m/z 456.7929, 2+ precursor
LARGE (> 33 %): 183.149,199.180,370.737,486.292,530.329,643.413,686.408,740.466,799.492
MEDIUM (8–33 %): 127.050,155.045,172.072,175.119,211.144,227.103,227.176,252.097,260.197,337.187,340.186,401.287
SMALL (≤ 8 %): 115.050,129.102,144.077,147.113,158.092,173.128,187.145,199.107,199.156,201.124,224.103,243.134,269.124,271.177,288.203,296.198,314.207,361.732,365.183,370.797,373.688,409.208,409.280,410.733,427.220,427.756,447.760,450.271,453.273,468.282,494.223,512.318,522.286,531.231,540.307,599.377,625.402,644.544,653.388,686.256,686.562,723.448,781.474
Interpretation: ILSLPELK
Conf.: 99%
Elemental formula: C43H77N9O12 | Calculated monoisotopic mass: 911.5692 Da | Intensity explained: 35% | Backbone bonds with an ion: 6 of 7 | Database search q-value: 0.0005 | Protein match: Aspartate-semialdehyde dehydrogenase (asd, B2URK5) | Protein's organism: Akkermansia muciniphila | Observed mass: 911.571 Da | Residues the ladder does not order: P5-E6
Peak labels:
147.113  y1
260.197  y2
486.292  y4
599.377  y5
686.408  y6
799.492  y7
227.176  b2
314.207  b3
653.388  b6
129.102  y1-H2O
468.282  y4-H2O
781.474  y7-H2O
296.198  b3-H2O
409.280  b4-H2O
199.180  a2
340.186  int LPE
427.220  int SLPE
453.273  int LPEL
Likely also present: GNPLELLR, 2+, precursor 456.27. Ions: b2 172.072, y1 175.119, b3 269.124, y2 288.203, y3 401.287, y4 530.329, y5 643.413, y6 740.466

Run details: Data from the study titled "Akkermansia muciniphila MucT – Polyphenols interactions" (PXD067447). The specimen is from Akkermansia muciniphila ATCC BAA-835. Conditions of this sample: strain: MucT (ATCC BAA-835); material: cells; medium: basal medium; treatment: vehicle control; time: 12 h. The protease here was trypsin. Peptides were fragmented with HCD and the spectra were recorded on Orbitrap Exploris 480.